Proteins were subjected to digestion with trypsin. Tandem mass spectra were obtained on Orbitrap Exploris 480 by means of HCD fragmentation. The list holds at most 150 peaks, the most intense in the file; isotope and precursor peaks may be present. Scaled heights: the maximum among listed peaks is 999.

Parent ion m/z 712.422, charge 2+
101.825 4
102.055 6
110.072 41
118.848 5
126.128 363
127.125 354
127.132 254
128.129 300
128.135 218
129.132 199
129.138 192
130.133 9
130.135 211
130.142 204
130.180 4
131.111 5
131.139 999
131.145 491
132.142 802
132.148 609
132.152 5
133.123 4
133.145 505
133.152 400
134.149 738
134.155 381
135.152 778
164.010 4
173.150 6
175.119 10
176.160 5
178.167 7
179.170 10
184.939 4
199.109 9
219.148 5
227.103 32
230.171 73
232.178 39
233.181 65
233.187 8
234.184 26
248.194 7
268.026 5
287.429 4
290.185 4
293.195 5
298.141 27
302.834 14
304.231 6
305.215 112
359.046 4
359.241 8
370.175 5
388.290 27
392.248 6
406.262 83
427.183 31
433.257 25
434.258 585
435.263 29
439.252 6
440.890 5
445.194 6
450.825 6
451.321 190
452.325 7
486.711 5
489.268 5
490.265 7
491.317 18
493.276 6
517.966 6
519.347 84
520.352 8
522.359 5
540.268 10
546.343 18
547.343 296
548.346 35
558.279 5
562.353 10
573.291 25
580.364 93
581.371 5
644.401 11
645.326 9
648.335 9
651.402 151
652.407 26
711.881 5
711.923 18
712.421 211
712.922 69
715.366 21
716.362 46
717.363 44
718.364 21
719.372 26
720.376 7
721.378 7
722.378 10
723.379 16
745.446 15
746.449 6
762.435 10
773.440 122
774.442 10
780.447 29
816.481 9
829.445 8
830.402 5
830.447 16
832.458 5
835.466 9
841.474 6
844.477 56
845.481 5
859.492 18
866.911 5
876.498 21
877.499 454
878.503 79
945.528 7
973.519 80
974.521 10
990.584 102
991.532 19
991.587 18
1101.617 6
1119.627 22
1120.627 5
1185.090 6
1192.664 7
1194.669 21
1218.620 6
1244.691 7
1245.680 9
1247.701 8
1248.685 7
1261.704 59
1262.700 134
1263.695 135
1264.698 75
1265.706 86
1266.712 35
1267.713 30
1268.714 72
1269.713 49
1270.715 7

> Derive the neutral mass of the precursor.
Applying (m/z − 1.00728) × 2 yields 1422.829 Da.

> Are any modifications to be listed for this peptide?
Yes, it bears a TMTpro tag on the N-terminus and a TMTpro tag on K7.

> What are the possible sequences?
(tmtpro)-ELPEAEK(tmtpro) (high, 99%)

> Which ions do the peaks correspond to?
- imm(E), 102.055
- tag reporter, 126.128
- tag reporter, 127.125
- tag reporter, 127.132
- tag reporter, 128.129
- tag reporter, 128.135
- tag reporter, 129.132
- tag reporter, 129.138
- tag reporter, 130.133
- tag reporter, 130.135
- tag reporter, 130.142
- tag reporter, 131.139
- tag reporter, 131.145
- tag reporter, 132.142
- tag reporter, 132.148
- tag reporter, 132.152
- tag reporter, 133.145
- tag reporter, 133.152
- tag reporter, 134.149
- tag reporter, 134.155
- tag reporter, 135.152
- internal PE-CO, 199.109
- internal PE, 227.103
- internal PEA, 298.141
- cleaved tag, 305.215
- a1, 406.262
- internal PEAE, 427.183
- b1, 434.258
- b1 13C, 435.263
- y5(2+), 439.252
- y1, 451.321
- y1 13C, 452.325
- a2, 519.347
- a2 13C, 520.352
- b2, 547.343
- b2 13C, 548.346
- y2-H2O, 562.353
- y2, 580.364
- y2 13C, 581.371
- b3, 644.401
- y3, 651.402
- y3 13C, 652.407
- p(2+), 712.421
- p(2+) 13C, 712.922
- a4, 745.446
- a4 13C, 746.449
- y4-H2O, 762.435
- b4, 773.440
- b4 13C, 774.442
- y4, 780.447
- a5, 816.481
- b5, 844.477
- b5 13C, 845.481
- y5-H2O, 859.492
- y5, 877.499
- y5 13C, 878.503
- a6, 945.528
- b6, 973.519
- b6 13C, 974.521
- y6, 990.584
- y6 13C, 991.587

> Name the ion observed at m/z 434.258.
You are looking at b1 at m/z 434.258, which corresponds to the first residue (E), charge 1+.

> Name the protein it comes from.
Transcription factor A, mitochondrial (Tfam, P40630), residues 89 to 95.

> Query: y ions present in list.
y1, y2, y3, y4, y5 and y6.